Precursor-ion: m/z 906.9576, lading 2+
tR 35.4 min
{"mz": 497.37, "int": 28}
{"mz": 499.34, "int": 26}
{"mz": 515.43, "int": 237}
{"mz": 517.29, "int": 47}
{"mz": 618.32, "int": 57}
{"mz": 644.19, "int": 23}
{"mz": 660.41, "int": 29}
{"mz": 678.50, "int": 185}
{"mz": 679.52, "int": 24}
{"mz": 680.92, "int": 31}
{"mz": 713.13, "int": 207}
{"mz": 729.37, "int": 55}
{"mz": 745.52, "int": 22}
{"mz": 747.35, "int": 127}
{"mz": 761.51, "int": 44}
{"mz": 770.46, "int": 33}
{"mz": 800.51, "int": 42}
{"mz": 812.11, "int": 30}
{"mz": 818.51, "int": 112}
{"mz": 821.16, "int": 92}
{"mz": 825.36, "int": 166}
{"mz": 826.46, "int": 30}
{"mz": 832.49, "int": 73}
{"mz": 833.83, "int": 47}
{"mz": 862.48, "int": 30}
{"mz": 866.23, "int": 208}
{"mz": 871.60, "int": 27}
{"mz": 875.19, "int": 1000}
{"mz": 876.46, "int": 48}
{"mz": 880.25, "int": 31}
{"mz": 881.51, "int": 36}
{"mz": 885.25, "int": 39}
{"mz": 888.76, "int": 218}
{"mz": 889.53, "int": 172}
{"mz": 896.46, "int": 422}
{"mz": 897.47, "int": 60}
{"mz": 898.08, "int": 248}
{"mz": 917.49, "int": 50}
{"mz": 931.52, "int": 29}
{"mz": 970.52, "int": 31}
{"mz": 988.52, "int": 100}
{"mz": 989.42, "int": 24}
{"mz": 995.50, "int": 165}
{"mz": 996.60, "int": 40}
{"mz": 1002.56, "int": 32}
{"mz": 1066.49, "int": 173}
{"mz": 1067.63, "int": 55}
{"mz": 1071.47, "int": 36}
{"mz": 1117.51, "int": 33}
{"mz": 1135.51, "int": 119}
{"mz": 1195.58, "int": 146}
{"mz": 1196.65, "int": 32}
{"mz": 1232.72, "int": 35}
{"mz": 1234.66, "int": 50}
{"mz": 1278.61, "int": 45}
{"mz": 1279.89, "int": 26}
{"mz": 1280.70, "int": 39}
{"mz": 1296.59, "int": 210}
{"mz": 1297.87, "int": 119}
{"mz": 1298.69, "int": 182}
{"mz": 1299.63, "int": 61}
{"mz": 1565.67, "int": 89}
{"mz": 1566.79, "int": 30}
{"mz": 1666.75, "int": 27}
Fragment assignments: [(515.43, "y5"), (678.50, "y6"), (825.36, "y7"), (896.46, "y8"), (995.50, "y9"), (1066.49, "y10"), (1195.58, "y11"), (1296.59, "y12"), (713.13, "y13++"), (770.46, "y14++"), (821.16, "y15++"), (871.60, "y16++"), (517.29, "b5"), (618.32, "b6"), (747.35, "b7"), (818.51, "b8"), (917.49, "b9"), (988.52, "b10"), (1135.51, "b11"), (1298.69, "b12"), (1565.67, "b15"), (1666.75, "b16"), (497.37, "y5-H2O"), (660.41, "y6-H2O"), (1278.61, "y12-H2O"), (499.34, "b5-H2O"), (729.37, "b7-H2O"), (800.51, "b8-H2O"), (970.52, "b10-H2O"), (1117.51, "b11-H2O"), (1280.70, "b12-H2O"), (898.08, "precursor-H2O++"), (679.52, "y6 M+1"), (826.46, "y7 M+1"), (897.47, "y8 M+1"), (989.42, "b10 M+1"), (996.60, "y9 M+1"), (1067.63, "y10 M+1"), (1196.65, "y11 M+1"), (1299.63, "b12 M+1"), (1566.79, "b15 M+1")]
Matches:
#1 ATTDKTEAVAM[Oxidation]YPGITK 99%
Modified residues: oxidation on M11; Molecular formula: C78H129N19O28S; Theoretical neutral mass: 1811.8975 Da; Precursor error: +1.7 ppm; Backbone bonds with an ion: 14 of 16; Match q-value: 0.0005; Neutral mass: 1811.901 Da; Stretches of unproven order: P13-I15

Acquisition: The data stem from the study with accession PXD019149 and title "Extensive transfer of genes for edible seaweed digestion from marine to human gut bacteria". The analysed material came from Bacteroides thetaiotaomicron. Cells harvested in mid-exponential phase; soluble proteome by sonication, then SDS-PAGE with 10 gel slices and trypsin digestion; nano-UPLC C18 reversed-phase on LTQ-Orbitrap. Conditions of this sample: strain: 3731. Digestion: trypsin. The spectra come from LTQ Orbitrap Classic, and fragmentation was by CID. Fragment m/z values are accurate only to about 0.5.